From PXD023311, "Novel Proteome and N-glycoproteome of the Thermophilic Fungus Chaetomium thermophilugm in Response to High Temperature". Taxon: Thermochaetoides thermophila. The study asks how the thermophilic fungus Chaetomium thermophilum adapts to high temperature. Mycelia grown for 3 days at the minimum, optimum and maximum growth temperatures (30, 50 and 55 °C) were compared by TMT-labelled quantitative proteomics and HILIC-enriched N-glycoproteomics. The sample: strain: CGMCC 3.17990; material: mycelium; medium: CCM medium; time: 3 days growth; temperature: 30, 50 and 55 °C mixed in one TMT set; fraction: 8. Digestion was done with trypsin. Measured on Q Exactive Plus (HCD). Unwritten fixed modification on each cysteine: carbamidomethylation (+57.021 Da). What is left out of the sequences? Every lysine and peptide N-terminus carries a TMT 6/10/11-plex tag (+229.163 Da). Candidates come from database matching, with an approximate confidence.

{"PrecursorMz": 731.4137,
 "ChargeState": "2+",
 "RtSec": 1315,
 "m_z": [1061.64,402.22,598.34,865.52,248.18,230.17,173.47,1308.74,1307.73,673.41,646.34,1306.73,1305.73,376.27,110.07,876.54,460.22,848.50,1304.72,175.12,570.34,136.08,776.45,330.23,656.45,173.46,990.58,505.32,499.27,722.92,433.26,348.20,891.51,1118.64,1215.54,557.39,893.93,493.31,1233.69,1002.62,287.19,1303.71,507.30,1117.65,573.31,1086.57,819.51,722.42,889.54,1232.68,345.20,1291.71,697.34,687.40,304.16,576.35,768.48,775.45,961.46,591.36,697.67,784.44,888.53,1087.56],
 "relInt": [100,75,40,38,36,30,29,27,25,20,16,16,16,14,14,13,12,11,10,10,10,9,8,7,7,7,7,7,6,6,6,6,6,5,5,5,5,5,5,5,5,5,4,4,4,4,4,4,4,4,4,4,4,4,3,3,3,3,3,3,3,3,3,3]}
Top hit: DDILDRQ[Deamidated]K
Probability: 65%
Not ruled out: none found
Fragment assignments: y1 = 376.27, y2 = 505.32, y4 = 776.45, y5 = 889.54, y6 = 1002.62, y7 = 1117.65, b1 = 345.20, b2 = 460.22, b3 = 573.31, b7 = 1086.57, y6-NH3++ = 493.31, prec-H2O++ = 722.42, intact tag = 230.17, prec-H2O++ isotope = 722.92